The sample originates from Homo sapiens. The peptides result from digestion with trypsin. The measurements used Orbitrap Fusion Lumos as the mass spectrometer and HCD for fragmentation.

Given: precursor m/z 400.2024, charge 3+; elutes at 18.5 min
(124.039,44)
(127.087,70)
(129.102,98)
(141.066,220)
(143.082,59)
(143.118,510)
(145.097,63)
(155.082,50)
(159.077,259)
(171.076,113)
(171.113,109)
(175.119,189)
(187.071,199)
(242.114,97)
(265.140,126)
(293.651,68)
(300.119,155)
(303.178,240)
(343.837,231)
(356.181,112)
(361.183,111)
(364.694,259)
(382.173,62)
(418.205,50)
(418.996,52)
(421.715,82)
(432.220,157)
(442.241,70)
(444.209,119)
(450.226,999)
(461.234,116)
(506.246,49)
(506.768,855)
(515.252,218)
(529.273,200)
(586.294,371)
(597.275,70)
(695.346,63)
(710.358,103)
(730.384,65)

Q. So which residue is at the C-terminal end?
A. Arginine, i.e. R.

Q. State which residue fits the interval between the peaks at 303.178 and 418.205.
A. A residue mass of 115.027, that of aspartate (D), matches the observed gap of 115.027.

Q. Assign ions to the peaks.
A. 175.119 -> y1 +R, 303.178 -> y3 +GA, 418.205 -> y4 +D, 364.694 -> y7++ +PGR, 421.715 -> y8++ +N, 450.226 -> y9++ +G, 506.768 -> y10++ +I, 187.071 -> b2 +GE, 356.181 -> y7-NH3++, 159.077 -> a2, 127.087 -> int(PG-CO), 143.118 -> int(IG-CO), 155.082 -> int(PG), 171.113 -> int(IG)

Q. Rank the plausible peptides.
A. GEIGNPGRDGAR
Assignment confidence: very high